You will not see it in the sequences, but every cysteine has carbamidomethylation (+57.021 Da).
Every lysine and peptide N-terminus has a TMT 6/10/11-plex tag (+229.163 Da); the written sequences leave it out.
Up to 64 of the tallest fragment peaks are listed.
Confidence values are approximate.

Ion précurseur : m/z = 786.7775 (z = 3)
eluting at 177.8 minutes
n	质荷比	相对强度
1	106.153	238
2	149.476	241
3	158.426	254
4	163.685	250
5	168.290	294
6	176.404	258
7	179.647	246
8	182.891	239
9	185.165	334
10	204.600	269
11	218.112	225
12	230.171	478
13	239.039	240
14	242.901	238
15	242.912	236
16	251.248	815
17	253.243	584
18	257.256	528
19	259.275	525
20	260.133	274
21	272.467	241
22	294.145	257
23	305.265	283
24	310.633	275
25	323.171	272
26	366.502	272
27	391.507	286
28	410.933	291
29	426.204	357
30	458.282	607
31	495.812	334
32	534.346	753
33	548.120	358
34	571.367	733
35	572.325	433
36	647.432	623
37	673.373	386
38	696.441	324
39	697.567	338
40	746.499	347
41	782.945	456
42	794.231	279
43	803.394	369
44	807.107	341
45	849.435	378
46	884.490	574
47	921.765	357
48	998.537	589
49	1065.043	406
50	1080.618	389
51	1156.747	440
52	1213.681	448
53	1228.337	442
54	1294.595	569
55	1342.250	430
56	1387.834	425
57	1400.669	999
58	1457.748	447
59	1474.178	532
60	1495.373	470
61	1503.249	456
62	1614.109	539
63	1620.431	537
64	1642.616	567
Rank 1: IDLPSENAESDVIVITGK - fairly confident, 90%
Modified residues: only the fixed ones | Elemental formula: C98[13C]8H178N22[15N]2O35 | Calculated mass: 2357.3096 Da | Intensity explained: 22% | Measured neutral mass: 2357.311 Da | Order not fixed by the main ion series: I1-D2, P4-E6, A8-D11, V12-I13, T16-K18
Fragment annotation:
230.171: cleaved tag
458.282: b2
534.346: y3
571.367: b3
647.432: y4
746.499: y5
884.490: b6
998.537: b7
1400.669: b11

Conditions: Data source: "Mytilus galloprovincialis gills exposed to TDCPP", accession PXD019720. Sample source (organism): Mytilus galloprovincialis. Experimental condition: run type: fraction series; material: gills; mixed conditions: control, solvent control (acetone) and TDCPP 10 µg/L at 7 and 28 days; extract: high pH reversed-phase peptide fraction; fraction: fraction 4. The protease here was trypsin. What were the spectra measured on? LTQ Orbitrap Elite.